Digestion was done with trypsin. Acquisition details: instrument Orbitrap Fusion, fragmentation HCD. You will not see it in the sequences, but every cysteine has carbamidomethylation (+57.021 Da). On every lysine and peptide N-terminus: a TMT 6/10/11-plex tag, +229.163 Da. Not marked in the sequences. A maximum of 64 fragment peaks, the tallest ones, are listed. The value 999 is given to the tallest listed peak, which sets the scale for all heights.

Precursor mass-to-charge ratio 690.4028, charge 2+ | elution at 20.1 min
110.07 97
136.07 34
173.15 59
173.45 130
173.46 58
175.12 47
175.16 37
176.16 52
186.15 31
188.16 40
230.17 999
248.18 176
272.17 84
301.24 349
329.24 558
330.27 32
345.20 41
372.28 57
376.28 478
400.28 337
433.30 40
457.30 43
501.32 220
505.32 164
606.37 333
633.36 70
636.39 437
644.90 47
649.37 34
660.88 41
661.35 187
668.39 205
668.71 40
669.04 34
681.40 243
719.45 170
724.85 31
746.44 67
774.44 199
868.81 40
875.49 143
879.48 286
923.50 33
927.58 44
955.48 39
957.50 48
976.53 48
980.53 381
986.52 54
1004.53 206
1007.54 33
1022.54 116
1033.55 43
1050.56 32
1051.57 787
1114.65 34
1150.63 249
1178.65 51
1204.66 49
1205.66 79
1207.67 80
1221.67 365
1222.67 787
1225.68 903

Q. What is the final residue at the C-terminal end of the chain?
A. Residue: lysine (K).

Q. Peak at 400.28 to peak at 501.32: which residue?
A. Subtraction gives 101.04, which matches the residue mass of threonine (T) (101.05).

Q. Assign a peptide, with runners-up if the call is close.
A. VATCLTEK (99%)

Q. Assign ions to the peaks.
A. 376.28 = y1 +K, 505.32 = y2 +E, 606.37 = y3 +T, 719.45 = y4 +L, 879.48 = y5 +C, 980.53 = y6 +T, 1051.57 = y7 +A, 329.24 = b1 +V, 400.28 = b2 +A, 501.32 = b3 +T, 661.35 = b4 +C, 774.44 = b5 +L, 875.49 = b6 +T, 1004.53 = b7 +E, 1033.55 = y7-H2O, 986.52 = b7-H2O, 301.24 = a1, 372.28 = a2, 633.36 = a4, 746.44 = a5, 976.53 = a7, 681.40 = precursor-H2O(2+), 230.17 = intact tag

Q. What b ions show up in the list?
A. b1, b2, b3, b4, b5, b6 and b7.

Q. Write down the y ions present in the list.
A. y1, y2, y3, y4, y5, y6 and y7.

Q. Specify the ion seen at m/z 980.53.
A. mz=980.53; ion=y6; description=the last 6 residues (TCLTEK), charge 1+